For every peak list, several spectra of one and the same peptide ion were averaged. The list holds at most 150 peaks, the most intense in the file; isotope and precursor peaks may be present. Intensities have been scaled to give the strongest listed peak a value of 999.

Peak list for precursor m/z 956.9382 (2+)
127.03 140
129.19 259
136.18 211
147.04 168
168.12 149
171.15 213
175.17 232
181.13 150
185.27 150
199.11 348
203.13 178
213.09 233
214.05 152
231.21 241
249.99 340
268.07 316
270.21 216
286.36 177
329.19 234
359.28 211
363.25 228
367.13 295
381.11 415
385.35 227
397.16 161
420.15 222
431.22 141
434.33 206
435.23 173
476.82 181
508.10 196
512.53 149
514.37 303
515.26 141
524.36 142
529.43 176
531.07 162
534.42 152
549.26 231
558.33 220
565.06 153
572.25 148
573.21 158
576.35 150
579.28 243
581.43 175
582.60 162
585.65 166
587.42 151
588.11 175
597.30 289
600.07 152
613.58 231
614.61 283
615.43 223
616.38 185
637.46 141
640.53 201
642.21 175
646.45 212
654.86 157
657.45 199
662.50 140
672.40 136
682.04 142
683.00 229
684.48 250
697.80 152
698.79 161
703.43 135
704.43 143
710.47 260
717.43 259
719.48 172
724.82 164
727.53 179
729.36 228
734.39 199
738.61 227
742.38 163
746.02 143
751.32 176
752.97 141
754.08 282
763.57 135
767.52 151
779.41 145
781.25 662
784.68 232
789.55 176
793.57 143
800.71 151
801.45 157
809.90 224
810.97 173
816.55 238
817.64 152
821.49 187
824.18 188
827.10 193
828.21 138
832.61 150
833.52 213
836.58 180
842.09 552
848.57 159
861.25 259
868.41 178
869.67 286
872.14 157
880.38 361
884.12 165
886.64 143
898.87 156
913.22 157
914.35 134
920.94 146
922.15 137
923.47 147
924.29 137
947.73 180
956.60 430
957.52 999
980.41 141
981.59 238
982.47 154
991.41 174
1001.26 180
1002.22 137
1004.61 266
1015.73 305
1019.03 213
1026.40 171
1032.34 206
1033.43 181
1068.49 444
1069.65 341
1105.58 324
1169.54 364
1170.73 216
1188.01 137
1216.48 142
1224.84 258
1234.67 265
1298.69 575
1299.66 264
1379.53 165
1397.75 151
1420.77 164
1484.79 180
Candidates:
* TEPTSVETSTVAEM[Oxidation]ATDK	99%
Modifications: oxidation on M14
Monoisotopic mass: 1911.8619 Da
Matched intensity: 22%
Cleavages seen: 15 of 17
Order not fixed by the main ion series: T1-E2, T16-D17
Peak annotations:
y1-H2O: 129.19
y1: 147.04
a2: 203.13
b2-H2O: 213.09
b2: 231.21
y3: 363.25
y4: 434.33
y5: 581.43
b6-H2O: 597.30
y6: 710.47
y7: 781.25
y15^2: 793.57
y16^2: 842.09
y8: 880.38
y9: 981.59
y9 13C: 982.47
y10: 1068.49
y10 13C: 1069.65
y11: 1169.54
y11 13C: 1170.73
y12: 1298.69
y12 13C: 1299.66
y13: 1397.75
y14: 1484.79

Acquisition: The sample material stems from Zea mays. The technique used to fragment the peptides was HCD. Low-resolution MS/MS; allow 0.5 m/z on fragment masses.